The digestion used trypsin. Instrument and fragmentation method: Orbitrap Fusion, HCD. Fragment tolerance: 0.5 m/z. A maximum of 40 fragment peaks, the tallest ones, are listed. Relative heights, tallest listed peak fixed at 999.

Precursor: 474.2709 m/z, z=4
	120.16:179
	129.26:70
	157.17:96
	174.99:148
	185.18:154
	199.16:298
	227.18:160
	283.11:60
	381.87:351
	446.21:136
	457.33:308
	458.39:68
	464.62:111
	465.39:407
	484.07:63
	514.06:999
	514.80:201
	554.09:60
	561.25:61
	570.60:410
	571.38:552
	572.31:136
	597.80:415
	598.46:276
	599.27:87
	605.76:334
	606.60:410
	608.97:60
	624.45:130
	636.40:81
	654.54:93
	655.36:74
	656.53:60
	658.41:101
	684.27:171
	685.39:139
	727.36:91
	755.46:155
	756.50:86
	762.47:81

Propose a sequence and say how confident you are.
{"NRQDGLAILVRPDSAIR": "confident, 99%"}

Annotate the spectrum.
174.99 y1 | 446.21 y4 | 561.25 y5 | 457.33 y8++ | 570.60 y10++ | 605.76 y11++ | 571.38 b5 | 684.27 b6 | 755.46 b7 | 554.09 b5-NH3 | 727.36 a7 | 514.06 y9++ or b4 | 658.41 y6 or b12-H2O++ | 572.31 b5 13C | 756.50 b7 13C

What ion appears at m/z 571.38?
The peak at m/z 571.38 belongs to b5, i.e. the first 5 residues (NRQDG), charge 1+.